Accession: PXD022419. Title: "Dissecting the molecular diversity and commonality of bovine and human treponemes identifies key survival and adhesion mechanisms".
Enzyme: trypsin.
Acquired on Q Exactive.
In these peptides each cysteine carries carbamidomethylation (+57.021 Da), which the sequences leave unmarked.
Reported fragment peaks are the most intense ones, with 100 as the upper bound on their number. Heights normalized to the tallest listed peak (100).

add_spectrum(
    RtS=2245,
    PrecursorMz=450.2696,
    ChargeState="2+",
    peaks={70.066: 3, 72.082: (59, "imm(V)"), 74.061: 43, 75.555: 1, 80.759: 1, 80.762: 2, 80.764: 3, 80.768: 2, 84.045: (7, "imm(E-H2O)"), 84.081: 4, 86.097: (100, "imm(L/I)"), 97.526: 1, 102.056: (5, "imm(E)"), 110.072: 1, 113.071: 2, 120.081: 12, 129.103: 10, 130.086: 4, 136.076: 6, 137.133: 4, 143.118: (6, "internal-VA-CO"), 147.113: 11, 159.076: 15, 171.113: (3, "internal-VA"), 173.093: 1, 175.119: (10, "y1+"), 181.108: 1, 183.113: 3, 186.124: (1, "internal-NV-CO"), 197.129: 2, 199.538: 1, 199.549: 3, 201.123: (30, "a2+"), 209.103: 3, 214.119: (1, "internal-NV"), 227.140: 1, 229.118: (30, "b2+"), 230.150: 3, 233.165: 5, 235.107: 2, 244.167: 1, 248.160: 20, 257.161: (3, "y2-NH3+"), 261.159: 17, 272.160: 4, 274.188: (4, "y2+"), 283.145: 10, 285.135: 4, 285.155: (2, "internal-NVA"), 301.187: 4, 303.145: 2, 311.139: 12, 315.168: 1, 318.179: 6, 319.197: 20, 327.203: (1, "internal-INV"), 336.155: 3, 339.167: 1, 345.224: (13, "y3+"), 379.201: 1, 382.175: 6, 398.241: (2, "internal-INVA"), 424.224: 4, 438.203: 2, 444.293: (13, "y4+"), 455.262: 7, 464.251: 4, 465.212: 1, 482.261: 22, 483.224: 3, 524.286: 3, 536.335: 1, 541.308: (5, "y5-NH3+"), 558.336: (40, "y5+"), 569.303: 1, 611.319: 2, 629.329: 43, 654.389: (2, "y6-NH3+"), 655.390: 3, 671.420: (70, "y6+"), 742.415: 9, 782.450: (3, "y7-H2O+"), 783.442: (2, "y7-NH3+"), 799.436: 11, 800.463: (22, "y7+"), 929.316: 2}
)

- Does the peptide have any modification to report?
  No, there is none to report.

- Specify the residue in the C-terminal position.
  Arginine, R.

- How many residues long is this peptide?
  8 residues long.

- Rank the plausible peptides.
  VEINVAVR
Confidence: near certain, 99%
Likely also present: TGIFYATK, 2+, precursor 450.75. Ions: 147.113 y1+ | 159.076 b2+ | 248.160 y2+ | 272.160 b3+ | 319.197 y3+ | 482.261 y4+ | 629.329 y5+ | 742.415 y6+ | 799.436 y7+